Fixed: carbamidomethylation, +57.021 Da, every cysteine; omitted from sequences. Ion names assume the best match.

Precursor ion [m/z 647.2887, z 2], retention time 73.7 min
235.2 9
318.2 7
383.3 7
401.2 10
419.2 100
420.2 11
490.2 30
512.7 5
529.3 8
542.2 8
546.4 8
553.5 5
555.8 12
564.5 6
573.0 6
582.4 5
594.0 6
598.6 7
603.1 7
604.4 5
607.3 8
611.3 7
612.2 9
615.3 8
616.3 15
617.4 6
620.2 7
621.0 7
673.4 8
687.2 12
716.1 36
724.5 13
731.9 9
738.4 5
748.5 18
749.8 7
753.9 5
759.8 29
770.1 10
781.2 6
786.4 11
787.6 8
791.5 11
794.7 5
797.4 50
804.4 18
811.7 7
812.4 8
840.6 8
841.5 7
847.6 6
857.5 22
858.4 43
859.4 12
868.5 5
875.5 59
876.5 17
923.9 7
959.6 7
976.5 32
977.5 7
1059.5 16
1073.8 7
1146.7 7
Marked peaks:
m/z 235.2: y2
m/z 318.2: b3
m/z 401.2: y4-H2O
m/z 419.2: y4
m/z 420.2: y4 M+1
m/z 490.2: y5
m/z 529.3: b6-NH3
m/z 546.4: b6
m/z 604.4: y6
m/z 615.3: b7-H2O
m/z 616.3: b7-NH3
m/z 617.4: b7-NH3 M+1
m/z 673.4: b8-NH3
m/z 748.5: y8
m/z 786.4: b9-H2O
m/z 804.4: b9
m/z 857.5: b10-H2O
m/z 858.4: b10-NH3
m/z 859.4: b10-NH3 M+1
m/z 875.5: b10
m/z 876.5: b10 M+1
m/z 976.5: y11
m/z 977.5: y11 M+1
m/z 1059.5: b12
m/z 1146.7: b13
Possible peptides: {"GIFGGNSGNAPSSE": "99%"}
Theoretical neutral mass: 1292.5633 Da; Precursor error: -0.4 ppm; Explained intensity: 56%; Bond coverage: 7 of 13; Source protein: Mitochondrial import inner membrane translocase subunit tim13 (tim13, Q10481); Species: Schizosaccharomyces pombe; Neutral mass: 1292.563 Da; Order not shown by the fragments: G1-F3, G4-N6, S7-G8, P11-S12

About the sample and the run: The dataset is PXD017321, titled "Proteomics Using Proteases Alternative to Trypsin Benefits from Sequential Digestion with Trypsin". This one is from Schizosaccharomyces pombe OY26. Cells lysed in RIPA with protease inhibitors, short in-gel run on 4-12% Bis-Tris gel, reduction/alkylation, in-gel digestion (AspN or GluC, 16 h), C18 StageTip desalting; nanoLC C18 110 min gradient, Orbitrap Elite, top-20 CID in ion trap. The sample: strain: oy26; material: whole cell lysate; extract: in-gel digest with GluC. The proteins underwent Glu-C digestion. The peptide ions were fragmented by CID; the mass spectrometer was LTQ Orbitrap Elite. The fragment scans are low resolution (about ±0.5 m/z).